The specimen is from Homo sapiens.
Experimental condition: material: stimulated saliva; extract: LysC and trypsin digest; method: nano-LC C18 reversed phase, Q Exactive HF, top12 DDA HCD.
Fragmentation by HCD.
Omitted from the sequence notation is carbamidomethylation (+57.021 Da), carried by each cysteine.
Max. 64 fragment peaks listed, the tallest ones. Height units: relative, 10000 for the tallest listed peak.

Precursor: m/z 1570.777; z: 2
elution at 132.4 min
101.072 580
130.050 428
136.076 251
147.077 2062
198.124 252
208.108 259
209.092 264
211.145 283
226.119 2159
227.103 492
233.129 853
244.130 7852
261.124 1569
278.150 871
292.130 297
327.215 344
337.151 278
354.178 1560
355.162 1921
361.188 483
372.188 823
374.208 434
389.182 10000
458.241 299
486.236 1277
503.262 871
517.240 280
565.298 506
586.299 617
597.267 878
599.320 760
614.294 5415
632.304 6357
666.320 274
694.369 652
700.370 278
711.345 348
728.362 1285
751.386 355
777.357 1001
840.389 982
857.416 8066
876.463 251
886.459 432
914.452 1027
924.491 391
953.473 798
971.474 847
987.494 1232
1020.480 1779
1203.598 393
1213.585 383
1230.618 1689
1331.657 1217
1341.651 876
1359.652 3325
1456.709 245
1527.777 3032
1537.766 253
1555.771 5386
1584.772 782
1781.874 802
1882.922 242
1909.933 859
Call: IGRFGYGYGPYQPVPEQPLYPQPYQPQ via the M+1 peak
Estimated confidence: 90%
Runners-up: none
PTMs: none | Elemental formula: C150H207N35O40 | Bonds covered: 16 of 26 | Protein match: Statherin (STATH, P02808) | Measured neutral mass: 3139.539 Da (M+1 peak)
Fragment annotation:
  147.08 y1+
  244.13 y2+
  372.19 y3+
  632.30 y5+
  857.42 y7+
  1020.48 y8+
  1230.62 y10+
  1584.77 y13+
  327.22 b3+
  694.37 b6+
  751.39 b7+
  914.45 b8+
  971.47 b9+
  1359.65 b12+
  1456.71 b13+
  1555.77 b14+
  1781.87 b16+
  1909.93 b17+
  130.05 y1-NH3+
  226.12 y2-H2O+
  227.10 y2-NH3+
  354.18 y3-H2O+
  355.16 y3-NH3+
  517.24 y4-H2O+
  840.39 y7-NH3+
  953.47 b9-H2O+
  1213.59 b11-H2O+
  1341.65 b12-H2O+
  1537.77 b14-H2O+
  886.46 a8+
  1331.66 a12+
  1527.78 a14+
  211.15 PL internal
  233.13 PY-CO internal
  261.12 PY internal
  292.13 YQ internal
  374.21 PLY internal
  389.18 PYQ internal
  486.24 PYQP internal
  565.30 PEQPL internal
  599.32 PLYPQ internal
  614.29 PQPYQ internal
  711.35 PQPYQP internal
  728.36 PEQPLY internal
  101.07 Q immonium
  136.08 Y immonium